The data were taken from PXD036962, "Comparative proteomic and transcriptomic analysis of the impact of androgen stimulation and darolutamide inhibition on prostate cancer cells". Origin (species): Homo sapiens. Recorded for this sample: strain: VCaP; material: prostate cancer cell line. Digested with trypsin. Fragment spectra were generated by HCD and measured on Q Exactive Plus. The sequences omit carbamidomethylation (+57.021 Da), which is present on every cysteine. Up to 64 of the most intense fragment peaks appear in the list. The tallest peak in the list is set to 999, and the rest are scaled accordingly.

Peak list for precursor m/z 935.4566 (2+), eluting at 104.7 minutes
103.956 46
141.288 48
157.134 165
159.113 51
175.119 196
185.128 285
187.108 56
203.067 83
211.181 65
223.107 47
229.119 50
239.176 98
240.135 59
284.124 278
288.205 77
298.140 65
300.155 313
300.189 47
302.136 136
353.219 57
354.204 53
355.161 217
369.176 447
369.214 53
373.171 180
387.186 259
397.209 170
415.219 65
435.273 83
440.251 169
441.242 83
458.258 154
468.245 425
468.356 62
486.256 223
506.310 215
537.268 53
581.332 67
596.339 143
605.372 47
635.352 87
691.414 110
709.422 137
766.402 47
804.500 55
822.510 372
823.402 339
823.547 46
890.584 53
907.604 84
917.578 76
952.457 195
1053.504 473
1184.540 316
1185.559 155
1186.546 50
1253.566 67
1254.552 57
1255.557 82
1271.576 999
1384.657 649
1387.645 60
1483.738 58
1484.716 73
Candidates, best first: {"ALDSVISMTEGMEAFLR": "secure, 99%"}
PTMs: none
Precursor mass error: -1.4 ppm
Share of listed intensity explained: 66%
Bonds covered: 13 of 16
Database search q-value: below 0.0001
Protein match: Protein virilizer homolog (VIRMA, Q69YN4)
Location: 506-522
Taxon: Homo sapiens
Identified fragments: a(2) 157.13; internal SV-CO 159.11; y(1) 175.12; b(2) 185.13; internal SV 187.11; internal DS 203.07; internal LD 229.12; internal DSV-H2O 284.12; y(2) 288.21; b(3) 300.16; internal DSV 302.14; b(4)-H2O 369.18; b(4) 387.19; internal LDSV 415.22; y(3) 435.27; a(5) 458.26; b(5)-H2O 468.25; b(5) 486.26; y(4) 506.31; b(6)-H2O 581.33; y(5) 635.35; y(8) 952.46; y(9) 1053.50; y(10) 1184.54; y(11)-H2O 1253.57; y(11)-NH3 1254.55; y(11)-NH3 13C 1255.56; y(11) 1271.58; y(12) 1384.66; y(13) 1483.74